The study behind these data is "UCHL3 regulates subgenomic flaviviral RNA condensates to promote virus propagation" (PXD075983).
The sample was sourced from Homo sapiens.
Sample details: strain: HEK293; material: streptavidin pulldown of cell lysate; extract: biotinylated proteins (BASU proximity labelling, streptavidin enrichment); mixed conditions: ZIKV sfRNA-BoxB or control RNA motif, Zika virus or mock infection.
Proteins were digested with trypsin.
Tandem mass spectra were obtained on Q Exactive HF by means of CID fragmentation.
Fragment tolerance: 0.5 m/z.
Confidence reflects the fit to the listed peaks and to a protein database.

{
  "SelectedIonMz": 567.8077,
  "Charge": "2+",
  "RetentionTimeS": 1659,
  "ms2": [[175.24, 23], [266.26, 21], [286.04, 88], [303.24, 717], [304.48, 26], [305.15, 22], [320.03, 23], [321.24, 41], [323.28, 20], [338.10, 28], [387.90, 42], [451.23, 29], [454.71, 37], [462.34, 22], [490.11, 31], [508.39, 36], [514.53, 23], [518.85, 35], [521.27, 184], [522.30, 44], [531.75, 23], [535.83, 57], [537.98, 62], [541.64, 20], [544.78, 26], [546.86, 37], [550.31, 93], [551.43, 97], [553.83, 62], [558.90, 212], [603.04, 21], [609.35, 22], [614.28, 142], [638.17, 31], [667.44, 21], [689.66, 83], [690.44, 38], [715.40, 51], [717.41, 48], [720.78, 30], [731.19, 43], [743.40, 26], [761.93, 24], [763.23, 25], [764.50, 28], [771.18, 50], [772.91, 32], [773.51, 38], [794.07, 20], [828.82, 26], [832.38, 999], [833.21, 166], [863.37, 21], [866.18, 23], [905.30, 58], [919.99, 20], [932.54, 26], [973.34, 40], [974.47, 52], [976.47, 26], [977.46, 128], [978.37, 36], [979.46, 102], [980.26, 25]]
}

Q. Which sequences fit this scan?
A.
1. (tmtpro)-SEPVDQR (prob. 90%)

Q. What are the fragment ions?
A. y1 175.24, y2-17 286.04, y2 303.24, b2 521.27, b2+i 522.30, p-18(2+) 558.90, y5 614.28, b4 717.41, y6 743.40, b5 832.38, b5+i 833.21